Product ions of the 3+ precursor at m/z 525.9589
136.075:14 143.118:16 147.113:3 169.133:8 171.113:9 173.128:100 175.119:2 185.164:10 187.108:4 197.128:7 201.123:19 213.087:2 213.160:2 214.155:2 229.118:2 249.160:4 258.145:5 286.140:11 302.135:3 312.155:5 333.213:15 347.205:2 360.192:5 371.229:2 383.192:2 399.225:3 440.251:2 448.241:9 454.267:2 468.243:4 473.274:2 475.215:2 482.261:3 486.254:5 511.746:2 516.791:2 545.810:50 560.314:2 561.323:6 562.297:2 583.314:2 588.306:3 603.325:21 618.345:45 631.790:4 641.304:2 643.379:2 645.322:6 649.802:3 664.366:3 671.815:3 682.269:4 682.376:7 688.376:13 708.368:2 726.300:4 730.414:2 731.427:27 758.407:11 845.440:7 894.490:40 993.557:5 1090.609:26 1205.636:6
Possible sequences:
1. SLGLDPVYLGIDK[+58.0055]K - moderate, 65%
2. SLGLDPVYLGIDKK[+58.0055] - very weak, 10%
Observed mass: 1574.855 Da
Peak assignments, assuming the first:
136.075  imm. Y
143.118  int LG-CO
147.113  y1
169.133  int PV-CO
171.113  int LG
173.128  a2
197.128  int PV
201.123  b2
213.087  int DP
229.118  int LD
258.145  b3
286.140  int GLD
302.135  int DK[+58.0055]
312.155  int DPV
333.213  y2
360.192  int PVY
371.229  b4
383.192  int GLDP
399.225  int LGLD
448.241  y3
468.243  b5-H2O
473.274  int PVYL
475.215  int DPVY
486.254  b5
545.810  y9++
561.323  y4
583.314  b6
603.325  y10++
618.345  y5
643.379  int PVYLGI
664.366  b7-H2O
682.376  b7
688.376  y12++
731.427  y6
845.440  b8
894.490  y7
993.557  y8
1090.609  y9
1205.636  y10

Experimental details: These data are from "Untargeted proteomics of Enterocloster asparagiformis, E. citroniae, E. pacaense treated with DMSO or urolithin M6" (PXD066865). Sample details: material: cell lysate; treatment: vehicle (DMSO); time: 4 h. Proteolysis was carried out with trypsin. Instrument | Orbitrap Fusion.